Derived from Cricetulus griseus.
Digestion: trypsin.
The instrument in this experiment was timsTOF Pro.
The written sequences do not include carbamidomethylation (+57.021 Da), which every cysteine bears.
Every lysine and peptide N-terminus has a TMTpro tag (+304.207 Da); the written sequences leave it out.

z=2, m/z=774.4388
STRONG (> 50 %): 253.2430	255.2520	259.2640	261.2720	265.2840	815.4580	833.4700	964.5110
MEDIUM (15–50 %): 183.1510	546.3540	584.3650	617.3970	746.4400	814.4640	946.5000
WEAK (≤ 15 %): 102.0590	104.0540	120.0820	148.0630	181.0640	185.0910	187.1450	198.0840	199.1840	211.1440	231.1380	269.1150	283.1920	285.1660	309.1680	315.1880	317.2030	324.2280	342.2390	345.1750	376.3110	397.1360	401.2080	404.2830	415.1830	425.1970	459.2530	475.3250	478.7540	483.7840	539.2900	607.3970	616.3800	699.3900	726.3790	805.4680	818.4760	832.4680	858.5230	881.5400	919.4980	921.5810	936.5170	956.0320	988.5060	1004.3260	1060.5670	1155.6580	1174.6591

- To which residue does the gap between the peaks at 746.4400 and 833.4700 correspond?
  Gap of 87.0300 observed, consistent with residue mass 87.0320 for serine (S).

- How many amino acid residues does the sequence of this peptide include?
  12 amino acid residues.

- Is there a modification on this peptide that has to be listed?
  No reportable modification.

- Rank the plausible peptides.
  VAAAESMPLLLE
Estimated confidence: 0.99
Not ruled out: n/a

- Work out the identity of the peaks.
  [(148.0630, "y1"), (584.3650, "y5"), (404.2830, "b1"), (475.3250, "b2"), (546.3540, "b3"), (617.3970, "b4"), (746.4400, "b5"), (833.4700, "b6"), (964.5110, "b7"), (1174.6591, "b9"), (815.4580, "b6-H2O"), (946.5000, "b7-H2O"), (936.5170, "a7"), (183.1510, "int PL-CO"), (211.1440, "int PL"), (324.2280, "int PLL"), (104.0540, "imm(M)")]

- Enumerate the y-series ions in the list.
  y1 and y5.